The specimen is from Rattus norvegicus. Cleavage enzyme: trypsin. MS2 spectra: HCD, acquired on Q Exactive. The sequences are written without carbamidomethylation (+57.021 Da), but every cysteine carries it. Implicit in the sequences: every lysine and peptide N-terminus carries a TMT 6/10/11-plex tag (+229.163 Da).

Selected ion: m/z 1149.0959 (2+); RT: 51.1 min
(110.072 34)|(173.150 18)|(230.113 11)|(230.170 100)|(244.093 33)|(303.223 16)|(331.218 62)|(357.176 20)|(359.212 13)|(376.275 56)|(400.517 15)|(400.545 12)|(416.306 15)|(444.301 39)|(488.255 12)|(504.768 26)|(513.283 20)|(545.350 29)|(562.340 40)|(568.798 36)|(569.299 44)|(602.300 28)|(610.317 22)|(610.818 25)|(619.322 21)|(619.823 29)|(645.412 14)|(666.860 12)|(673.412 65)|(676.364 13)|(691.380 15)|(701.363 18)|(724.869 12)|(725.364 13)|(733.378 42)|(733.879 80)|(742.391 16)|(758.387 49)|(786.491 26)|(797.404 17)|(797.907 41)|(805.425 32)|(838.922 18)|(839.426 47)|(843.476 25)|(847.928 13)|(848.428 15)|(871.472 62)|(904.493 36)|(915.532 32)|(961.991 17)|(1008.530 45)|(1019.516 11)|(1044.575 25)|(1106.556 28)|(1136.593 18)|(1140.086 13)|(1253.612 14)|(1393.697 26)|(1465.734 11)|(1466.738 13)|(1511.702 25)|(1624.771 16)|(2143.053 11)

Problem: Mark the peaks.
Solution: 230.170 = tag ion, 303.223 = a1, 331.218 = b1, 376.275 = y1, 416.306 = a2, 444.301 = b2, 545.350 = b3, 562.340 = y3, 645.412 = a4, 673.412 = b4, 691.380 = y4, 786.491 = b5, 805.425 = y5, 904.493 = y6, 915.532 = b6, 1019.516 = y7, 1044.575 = b7, 1106.556 = y8, 1140.086 = precursor-H2O++, 1253.612 = y9, 1393.697 = b10, 1511.702 = y11

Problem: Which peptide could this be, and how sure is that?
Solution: {"TITQIEEFSDVNEGEK": "99%"}

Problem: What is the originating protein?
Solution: SUZ12 polycomb repressive complex 2 subunit (Suz12, A0A8I6AIG5), residues 595 to 610; the same sequence is also encoded elsewhere (other genes: 1).

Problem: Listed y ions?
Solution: y1, y3, y4, y5, y6, y7, y8, y9 and y11.